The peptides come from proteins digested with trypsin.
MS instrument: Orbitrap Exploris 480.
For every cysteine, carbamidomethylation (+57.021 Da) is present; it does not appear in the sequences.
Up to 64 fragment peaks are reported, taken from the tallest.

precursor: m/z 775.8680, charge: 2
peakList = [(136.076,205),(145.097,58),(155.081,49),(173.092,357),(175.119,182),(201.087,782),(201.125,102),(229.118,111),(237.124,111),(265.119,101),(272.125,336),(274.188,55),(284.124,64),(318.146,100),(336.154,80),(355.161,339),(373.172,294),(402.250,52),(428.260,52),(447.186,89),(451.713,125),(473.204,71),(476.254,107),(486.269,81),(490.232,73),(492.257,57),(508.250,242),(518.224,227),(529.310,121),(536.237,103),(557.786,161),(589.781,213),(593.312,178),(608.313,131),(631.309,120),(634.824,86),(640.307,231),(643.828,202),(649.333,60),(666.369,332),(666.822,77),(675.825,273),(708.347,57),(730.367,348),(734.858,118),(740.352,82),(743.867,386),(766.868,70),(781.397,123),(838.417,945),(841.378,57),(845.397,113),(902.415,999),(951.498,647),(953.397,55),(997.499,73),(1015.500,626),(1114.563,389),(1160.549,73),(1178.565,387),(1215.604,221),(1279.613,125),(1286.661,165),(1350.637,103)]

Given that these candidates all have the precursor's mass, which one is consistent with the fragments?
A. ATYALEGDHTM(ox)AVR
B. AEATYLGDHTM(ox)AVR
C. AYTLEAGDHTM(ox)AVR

Which one? B, AEATYLGDHTM(ox)AVR. b and y ions matched: 11 for A, 21 for B and 10 for C.

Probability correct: 99%
Interpreted peaks:
175.119: y1
274.188: y2
492.257: y4
593.312: y5
730.367: y6
845.397: y7
902.415: y8
451.713: y8^2
1015.500: y9
508.250: y9^2
1178.565: y10
589.781: y10^2
1279.613: y11
640.307: y11^2
1350.637: y12
675.825: y12^2
740.352: y13^2
201.087: b2
272.125: b3
373.172: b4
536.237: b5
428.260: y4-CH4SO
529.310: y5-CH4SO
666.369: y6-CH4SO
781.397: y7-CH4SO
838.417: y8-CH4SO
951.498: y9-CH4SO
997.499: y9-H2O
476.254: y9-CH4SO^2
1114.563: y10-CH4SO
1160.549: y10-H2O
557.786: y10-CH4SO^2
608.313: y11-CH4SO^2
643.828: y12-CH4SO^2
666.822: y12-H2O^2
708.347: y13-CH4SO^2
355.161: b4-H2O
518.224: b5-H2O
631.309: b6-H2O
173.092: a2
743.867: precursor-CH4SO^2
766.868: precursor-H2O^2
237.124: internal-TY-CO
265.119: internal-TY
318.146: internal-M(ox)AV
336.154: internal-ATY
136.076: immonium Y